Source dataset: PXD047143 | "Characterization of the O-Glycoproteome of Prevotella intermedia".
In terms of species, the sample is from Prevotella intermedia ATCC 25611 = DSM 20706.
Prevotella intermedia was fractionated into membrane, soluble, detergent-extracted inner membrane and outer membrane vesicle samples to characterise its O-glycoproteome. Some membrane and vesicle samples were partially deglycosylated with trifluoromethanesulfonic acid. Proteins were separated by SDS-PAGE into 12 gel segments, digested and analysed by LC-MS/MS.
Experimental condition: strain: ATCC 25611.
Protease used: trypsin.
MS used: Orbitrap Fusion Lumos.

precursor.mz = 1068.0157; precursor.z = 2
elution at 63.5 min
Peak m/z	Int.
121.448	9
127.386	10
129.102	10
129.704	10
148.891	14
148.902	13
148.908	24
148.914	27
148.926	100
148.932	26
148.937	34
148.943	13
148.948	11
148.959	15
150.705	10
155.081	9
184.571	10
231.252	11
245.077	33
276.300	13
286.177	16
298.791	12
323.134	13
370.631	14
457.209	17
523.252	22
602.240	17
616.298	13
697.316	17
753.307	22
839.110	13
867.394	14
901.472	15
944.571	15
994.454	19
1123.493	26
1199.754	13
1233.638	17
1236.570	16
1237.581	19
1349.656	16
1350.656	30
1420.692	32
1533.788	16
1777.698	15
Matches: {"DEANATLALIEQLDDNFDK": "90%"}
Modifications: none
Elemental formula: C91H143N23O36
Calculated mass: 2134.0066 Da
Mass error: +4.8 ppm
Share of listed intensity explained: 33%
Cleavages seen: 9 of 18
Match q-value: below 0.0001
Neutral mass: 2134.017 Da
Residues the ladder does not order: D1-E2, A3-T6, Q12-L13, N16-K19
Marked peaks: 129.10 -> y1-H2O; 245.08 -> b2; 286.18 -> internal-ATL; 523.25 -> y4; 602.24 -> b6; 697.32 -> b7-H2O; 753.31 -> y6; 994.45 -> y8; 1123.49 -> y9; 1236.57 -> y10; 1237.58 -> y10 M+1; 1349.66 -> y11; 1420.69 -> y12; 1533.79 -> y13